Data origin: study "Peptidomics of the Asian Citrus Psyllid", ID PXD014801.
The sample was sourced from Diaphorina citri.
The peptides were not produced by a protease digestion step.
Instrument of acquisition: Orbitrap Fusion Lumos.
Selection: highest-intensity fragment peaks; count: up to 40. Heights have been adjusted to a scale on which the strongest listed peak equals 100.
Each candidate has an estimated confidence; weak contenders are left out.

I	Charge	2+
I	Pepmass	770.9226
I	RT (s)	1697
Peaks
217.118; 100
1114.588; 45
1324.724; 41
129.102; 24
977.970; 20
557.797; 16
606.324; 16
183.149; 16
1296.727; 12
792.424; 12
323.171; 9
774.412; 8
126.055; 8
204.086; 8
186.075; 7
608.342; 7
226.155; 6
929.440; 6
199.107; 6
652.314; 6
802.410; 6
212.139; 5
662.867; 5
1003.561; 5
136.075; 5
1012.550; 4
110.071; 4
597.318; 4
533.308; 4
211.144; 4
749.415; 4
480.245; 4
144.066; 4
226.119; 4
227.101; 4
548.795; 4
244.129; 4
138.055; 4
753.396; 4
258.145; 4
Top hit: KPSPPTPSPPQPIPT - 0.90
Elemental formula: C71H113N17O21; Calculated monoisotopic mass: 1539.8297 Da; Precursor mass error: +0.6 ppm; Order not fixed by the main ion series: K1-P2, S3-T6, P7-S8, P9-Q11, P14-T15
What each peak is: 183.149 is internal PI-CO; 199.107 is y2-H2O; 211.144 is internal PI; 217.118 is y2; 226.119 is internal PQ; 226.155 is b2; 323.171 is internal PPQ; 480.245 is internal PSPPT; 533.308 is internal PPQPI; 548.795 is b11-H2O++; 557.797 is b11++; 597.318 is b12-H2O++; 606.324 is b12++; 608.342 is b6; 662.867 is b13++; 749.415 is y7; 774.412 is b8-H2O; 792.424 is b8; 1114.588 is b11; 1296.727 is a13; 1324.724 is b13